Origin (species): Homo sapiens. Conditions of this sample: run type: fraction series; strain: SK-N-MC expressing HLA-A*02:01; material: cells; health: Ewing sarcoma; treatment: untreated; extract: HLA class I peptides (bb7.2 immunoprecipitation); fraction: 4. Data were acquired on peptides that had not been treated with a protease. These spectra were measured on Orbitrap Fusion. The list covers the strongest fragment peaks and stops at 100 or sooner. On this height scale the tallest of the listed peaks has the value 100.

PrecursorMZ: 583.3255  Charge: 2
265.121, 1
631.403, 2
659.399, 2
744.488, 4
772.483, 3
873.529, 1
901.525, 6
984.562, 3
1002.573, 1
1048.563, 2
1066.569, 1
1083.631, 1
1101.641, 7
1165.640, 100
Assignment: KVRQFIEM[Oxidation]V - 90%
Calculated mass: 1164.6325 Da | Explained intensity: 92% | Bond coverage: 4 of 8 | Species: Homo sapiens
Explained peaks: 265.121: y2, 659.399: b5, 772.483: b6, 901.525: b7, 1048.563: b8, 984.562: b8-CH4SO, 631.403: a5, 744.488: a6, 873.529: a7, 1165.640: parent